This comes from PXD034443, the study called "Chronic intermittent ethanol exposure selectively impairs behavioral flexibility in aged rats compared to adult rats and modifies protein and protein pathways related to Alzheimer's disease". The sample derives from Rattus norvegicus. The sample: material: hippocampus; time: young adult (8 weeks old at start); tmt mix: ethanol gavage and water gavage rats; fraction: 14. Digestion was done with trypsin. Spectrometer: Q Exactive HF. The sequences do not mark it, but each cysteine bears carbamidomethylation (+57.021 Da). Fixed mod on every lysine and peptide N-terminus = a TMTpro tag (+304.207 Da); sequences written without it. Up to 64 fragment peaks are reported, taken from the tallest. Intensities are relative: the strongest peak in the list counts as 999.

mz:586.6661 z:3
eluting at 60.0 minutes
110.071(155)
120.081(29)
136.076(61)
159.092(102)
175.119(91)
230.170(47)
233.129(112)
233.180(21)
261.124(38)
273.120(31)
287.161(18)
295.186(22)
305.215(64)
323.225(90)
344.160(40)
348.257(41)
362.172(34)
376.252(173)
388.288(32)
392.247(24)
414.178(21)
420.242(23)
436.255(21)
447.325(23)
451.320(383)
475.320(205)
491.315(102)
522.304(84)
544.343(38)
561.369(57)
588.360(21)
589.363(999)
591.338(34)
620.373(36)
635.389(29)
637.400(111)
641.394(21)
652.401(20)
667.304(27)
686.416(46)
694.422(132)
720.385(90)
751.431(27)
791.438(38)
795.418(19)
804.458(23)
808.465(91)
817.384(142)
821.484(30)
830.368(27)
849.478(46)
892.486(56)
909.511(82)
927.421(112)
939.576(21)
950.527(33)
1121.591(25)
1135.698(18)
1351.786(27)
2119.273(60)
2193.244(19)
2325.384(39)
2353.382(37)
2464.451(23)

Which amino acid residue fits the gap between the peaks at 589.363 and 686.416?
Gap: 97.053 | Match: proline (P) | Residue mass: 97.053

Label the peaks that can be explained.
m/z 136.08: imm. Y
m/z 159.09: imm. W
m/z 233.13: int(PY-CO)
m/z 261.12: int(PY)
m/z 273.12: int(TNG)
m/z 305.22: cleaved tag
m/z 344.16: int(PYT-H2O)
m/z 348.26: a1
m/z 362.17: int(PYT)
m/z 376.25: b1
m/z 447.33: a2
m/z 451.32: y1
m/z 475.32: b2
m/z 561.37: a3
m/z 589.36: b3
m/z 620.37: y2-NH3
m/z 637.40: y2
m/z 686.42: b4
m/z 694.42: y3
m/z 791.44: y4-NH3
m/z 808.47: y4
m/z 821.48: a5
m/z 849.48: b5
m/z 892.49: y5-NH3
m/z 909.51: y5
m/z 950.53: b6
m/z 1121.59: b8

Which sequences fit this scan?
1. AVNPYTNGWK (99%)